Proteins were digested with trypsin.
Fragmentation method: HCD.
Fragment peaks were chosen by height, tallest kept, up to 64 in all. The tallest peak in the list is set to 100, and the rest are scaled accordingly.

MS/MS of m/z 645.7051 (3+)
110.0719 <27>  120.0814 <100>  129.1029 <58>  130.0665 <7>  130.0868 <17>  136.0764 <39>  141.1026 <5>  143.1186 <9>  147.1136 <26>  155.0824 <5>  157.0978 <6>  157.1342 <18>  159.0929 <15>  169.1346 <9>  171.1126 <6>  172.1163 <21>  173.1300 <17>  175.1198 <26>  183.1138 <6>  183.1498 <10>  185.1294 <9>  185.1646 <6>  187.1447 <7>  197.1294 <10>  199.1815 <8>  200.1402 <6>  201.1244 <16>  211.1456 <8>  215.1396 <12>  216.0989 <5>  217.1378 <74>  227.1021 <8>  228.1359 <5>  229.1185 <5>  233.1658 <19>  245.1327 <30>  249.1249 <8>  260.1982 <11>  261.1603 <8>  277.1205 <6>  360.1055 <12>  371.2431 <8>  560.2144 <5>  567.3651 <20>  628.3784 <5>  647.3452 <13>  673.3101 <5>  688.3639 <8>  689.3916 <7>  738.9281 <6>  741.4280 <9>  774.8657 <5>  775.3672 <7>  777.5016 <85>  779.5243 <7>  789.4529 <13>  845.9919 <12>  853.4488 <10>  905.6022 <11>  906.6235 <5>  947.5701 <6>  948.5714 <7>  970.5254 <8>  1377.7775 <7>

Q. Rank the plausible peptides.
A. MLLTVDEDLKPLPVPVR, firm, 99%

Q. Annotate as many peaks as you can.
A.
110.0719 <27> [?]  120.0814 <100> [?]  129.1029 <58> [?]  130.0665 <7> [?]  130.0868 <17> [?]  136.0764 <39> [?]  141.1026 <5> [?]  143.1186 <9> [?]  147.1136 <26> [?]  155.0824 <5> [?]  157.0978 <6> [?]  157.1342 <18> [?]  159.0929 <15> [?]  169.1346 <9> [?]  171.1126 <6> [?]  172.1163 <21> [?]  173.1300 <17> [?]  175.1198 <26> [y1]  183.1138 <6> [?]  183.1498 <10> [?]  185.1294 <9> [?]  185.1646 <6> [?]  187.1447 <7> [?]  197.1294 <10> [?]  199.1815 <8> [?]  200.1402 <6> [?]  201.1244 <16> [?]  211.1456 <8> [?]  215.1396 <12> [?]  216.0989 <5> [?]  217.1378 <74> [a2]  227.1021 <8> [?]  228.1359 <5> [?]  229.1185 <5> [?]  233.1658 <19> [?]  245.1327 <30> [b2]  249.1249 <8> [?]  260.1982 <11> [?]  261.1603 <8> [?]  277.1205 <6> [?]  360.1055 <12> [int(DED)]  371.2431 <8> [y3]  560.2144 <5> [?]  567.3651 <20> [y5]  628.3784 <5> [?]  647.3452 <13> [?]  673.3101 <5> [?]  688.3639 <8> [?]  689.3916 <7> [y12++]  738.9281 <6> [y13++]  741.4280 <9> [?]  774.8657 <5> [?]  775.3672 <7> [?]  777.5016 <85> [y7]  779.5243 <7> [?]  789.4529 <13> [y14++]  845.9919 <12> [y15++]  853.4488 <10> [?]  905.6022 <11> [y8]  906.6235 <5> [?]  947.5701 <6> [?]  948.5714 <7> [?]  970.5254 <8> [?]  1377.7775 <7> [y12]